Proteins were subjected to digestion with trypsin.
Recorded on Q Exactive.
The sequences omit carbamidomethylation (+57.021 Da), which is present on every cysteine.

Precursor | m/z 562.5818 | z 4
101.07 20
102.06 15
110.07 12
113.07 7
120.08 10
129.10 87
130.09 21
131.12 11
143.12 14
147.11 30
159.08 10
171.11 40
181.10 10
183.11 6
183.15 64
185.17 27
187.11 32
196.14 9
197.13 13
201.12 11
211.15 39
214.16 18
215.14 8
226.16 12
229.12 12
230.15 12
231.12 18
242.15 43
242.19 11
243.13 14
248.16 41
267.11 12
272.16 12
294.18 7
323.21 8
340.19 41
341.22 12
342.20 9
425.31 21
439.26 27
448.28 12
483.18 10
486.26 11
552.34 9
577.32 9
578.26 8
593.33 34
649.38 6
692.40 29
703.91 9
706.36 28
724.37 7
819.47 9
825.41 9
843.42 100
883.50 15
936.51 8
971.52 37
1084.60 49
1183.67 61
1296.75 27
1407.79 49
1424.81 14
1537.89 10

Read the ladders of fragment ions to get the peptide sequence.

The precursor ion at m/z 562.5818 carries charge 4+, so its neutral mass is 2246.298 Da.

y ladder (C-terminus first), start = water + proton (19.018):
y1 147.11: +128.09 = K
y2 248.16: +101.05 = T
y4 448.28: +200.12 = a gap, perhaps L/I + S, or T + V
y5 577.32: +129.04 = E
y6 706.36: +129.04 = E
y7 843.42: +137.06 = H
y8 971.52: +128.10 = K
y9 1084.60: +113.08 = L/I
y10 1183.67: +99.07 = V
y11 1296.75: +113.08 = L/I
y12 1424.81: +128.06 = Q
y13 1537.89: +113.08 = L/I
Step from the last y ion to MH+: 709.42 = a gap of unknown composition

b series, read from the N-terminus, starting from a proton (1.007):
b2 171.11: +170.10 = a gap, perhaps A + V, or G + L/I
b3 272.16: +101.05 = T

The complement of y 1537.89 lies 438.26 from b 272.16: a gap of unknown composition

Reading, N- to C-terminus: [gap 170.10]T[gap 438.26]LQLVLKHEE[gap 200.12]TK (unresolved stretches are given as masses). Leu and Ile weigh the same, so both are written L.

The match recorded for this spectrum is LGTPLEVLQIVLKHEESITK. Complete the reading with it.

LG accounts for the 170.10 gap (calc. 170.106).
PLEV accounts for the 438.26 gap (calc. 438.248).
SI accounts for the 200.12 gap (calc. 200.116).
Its calculated mass is 2246.289 Da, and the precursor gives 2246.298.

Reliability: secure, 99%
Peaks accounted for: [(101.07, "Imm-Q"), (102.06, "Imm-E"), (110.07, "Imm-H"), (129.10, "y1-H2O+"), (130.09, "y1-NH3+"), (143.12, "a2+"), (147.11, "y1+"), (159.08, "internal GT"), (171.11, "b2+"), (183.11, "internal SI-H2O"), (183.15, "internal PL-CO"), (197.13, "internal IT-H2O"), (201.12, "internal SI"), (211.15, "internal PL"), (214.16, "internal LQ-CO"), (215.14, "internal IT"), (229.12, "internal EV"), (230.15, "y2-H2O+"), (242.15, "internal LQ"), (242.19, "internal LK"), (243.13, "internal LE"), (248.16, "y2+"), (267.11, "internal HE"), (272.16, "b3+"), (340.19, "internal PLE"), (342.20, "internal LEV"), (439.26, "internal PLEV"), (448.28, "y4+"), (483.18, "internal HEES"), (486.26, "y8++"), (552.34, "internal PLEVL"), (577.32, "y5+"), (593.33, "b6-H2O+"), (692.40, "b7-H2O+"), (703.91, "y12-H2O++"), (706.36, "y6+"), (825.41, "y7-H2O+"), (843.42, "y7+"), (883.50, "y15++"), (971.52, "y8+"), (1084.60, "y9+"), (1183.67, "y10+"), (1296.75, "y11+"), (1407.79, "y12-NH3+"), (1424.81, "y12+"), (1537.89, "y13+")]